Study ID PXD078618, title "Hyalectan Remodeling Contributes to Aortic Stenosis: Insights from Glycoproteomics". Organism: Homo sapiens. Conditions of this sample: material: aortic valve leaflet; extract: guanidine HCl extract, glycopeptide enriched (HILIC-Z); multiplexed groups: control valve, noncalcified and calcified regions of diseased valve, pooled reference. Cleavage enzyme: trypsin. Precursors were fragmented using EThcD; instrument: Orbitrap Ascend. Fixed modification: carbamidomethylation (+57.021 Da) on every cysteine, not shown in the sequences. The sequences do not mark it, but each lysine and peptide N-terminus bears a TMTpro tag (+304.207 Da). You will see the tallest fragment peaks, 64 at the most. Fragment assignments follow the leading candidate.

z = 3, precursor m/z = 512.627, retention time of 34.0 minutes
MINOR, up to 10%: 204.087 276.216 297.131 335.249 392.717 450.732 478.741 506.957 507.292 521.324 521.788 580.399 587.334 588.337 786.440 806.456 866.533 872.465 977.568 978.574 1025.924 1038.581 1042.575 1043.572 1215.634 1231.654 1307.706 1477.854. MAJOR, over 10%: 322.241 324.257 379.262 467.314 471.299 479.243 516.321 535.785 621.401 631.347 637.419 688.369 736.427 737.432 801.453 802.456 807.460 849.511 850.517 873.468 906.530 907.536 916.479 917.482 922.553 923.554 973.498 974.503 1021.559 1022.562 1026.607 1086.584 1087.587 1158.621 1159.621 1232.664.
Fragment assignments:
m/z 1021.559: z6
m/z 1158.621: z7
m/z 450.732: b5^2
m/z 479.243: b6^2
m/z 379.262: c1
m/z 516.321: c2
m/z 917.482: c5
m/z 974.503: c6
m/z 1022.562: z6+H
m/z 1159.621: z7+H
m/z 916.479: c5-H
m/z 973.498: c6-H
m/z 471.299: a2
m/z 506.957: prec-NH3^3
m/z 507.292: prec-NH3^3+i
ID: GHCQLGQK - 60%; else something else - 40%